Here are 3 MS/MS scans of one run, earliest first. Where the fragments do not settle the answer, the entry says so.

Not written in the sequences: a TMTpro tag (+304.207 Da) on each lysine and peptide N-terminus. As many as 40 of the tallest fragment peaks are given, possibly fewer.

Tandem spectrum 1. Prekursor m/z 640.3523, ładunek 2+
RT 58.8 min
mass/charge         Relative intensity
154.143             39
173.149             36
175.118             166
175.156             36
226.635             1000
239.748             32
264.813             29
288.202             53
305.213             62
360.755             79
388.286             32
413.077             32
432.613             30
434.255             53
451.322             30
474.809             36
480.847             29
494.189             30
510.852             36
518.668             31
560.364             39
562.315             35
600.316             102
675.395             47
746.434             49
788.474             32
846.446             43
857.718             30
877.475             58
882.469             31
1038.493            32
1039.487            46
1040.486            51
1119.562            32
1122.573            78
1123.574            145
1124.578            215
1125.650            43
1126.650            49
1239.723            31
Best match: EQLAMVER
Assignment confidence: 0.85
Elemental formula: C48[13C]7H95N13[15N]2O17S; Explained intensity: 17%; Observed mass: 1278.690 Da; Order taken from the database: V6-E7
Annotation: 175.12 y1+ | 305.21 intact tag | 434.26 b1+ | 562.32 b2+ | 675.40 b3+ | 746.43 b4+ | 846.45 y7+ | 877.48 b5+

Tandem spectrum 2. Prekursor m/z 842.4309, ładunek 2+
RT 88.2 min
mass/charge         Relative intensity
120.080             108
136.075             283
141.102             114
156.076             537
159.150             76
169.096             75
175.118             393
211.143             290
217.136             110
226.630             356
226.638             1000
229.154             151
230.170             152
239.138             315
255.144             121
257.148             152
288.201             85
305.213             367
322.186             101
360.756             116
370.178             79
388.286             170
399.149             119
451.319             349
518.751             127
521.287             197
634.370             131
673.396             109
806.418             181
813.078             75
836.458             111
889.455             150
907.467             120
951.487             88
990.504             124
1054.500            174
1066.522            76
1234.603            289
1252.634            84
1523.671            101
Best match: TDIGDTM[Oxidation]VYLVH
Assignment confidence: 0.90
Elemental formula: C68[13C]7H119N15[15N]2O24S; Explained intensity: 32%; Observed mass: 1682.847 Da; Order taken from the database: T1-D2, G4-D5, V8-L10
Annotation: 136.08 imm Y | 156.08 y1+ | 255.14 y2+ | 305.21 intact tag | 521.29 b2+ | 634.37 b3+ | 806.42 b5+ | 889.46 b6-H2O+ | 907.47 b6+ | 990.50 b7-CH4SO+ | 1054.50 b7+ | 1252.63 b9-CH4SO+

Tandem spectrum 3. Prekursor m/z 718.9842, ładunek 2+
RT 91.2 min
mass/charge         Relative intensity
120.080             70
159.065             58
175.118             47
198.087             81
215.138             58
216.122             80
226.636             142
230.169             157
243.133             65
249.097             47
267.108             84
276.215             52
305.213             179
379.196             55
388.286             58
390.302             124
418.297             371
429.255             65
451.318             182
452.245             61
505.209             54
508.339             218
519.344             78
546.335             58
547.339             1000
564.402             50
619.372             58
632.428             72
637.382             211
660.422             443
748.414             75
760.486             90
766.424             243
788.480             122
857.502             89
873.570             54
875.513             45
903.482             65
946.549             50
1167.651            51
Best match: LTLLQLK
Assignment confidence: 0.60
Could also be: ISALALLK (0.10)
More than one sequence is compatible with the scan.
Observed mass: 1435.954 Da
Annotation under the best match: 305.21 intact tag | 390.30 a1+ | 418.30 b1+ | 451.32 y1+ | 519.34 b2+ | 564.40 y2+ | 632.43 b3+ | 873.57 b5+

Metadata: organism=Mus musculus. The study examines how protein solubility changes in mouse soleus muscle during aging, profiling soluble and insoluble (insolubilome) protein fractions. Samples were multiplexed with 18-plex TMT, so each run holds a mix of conditions; the runs are basic pH reverse phase fractions of one TMT mix. Sample details: run type: fraction series; material: soleus muscle; fraction: 54. The peptides result from digestion with trypsin. MS instrument: Orbitrap Exploris 480 | fragmentation: HCD.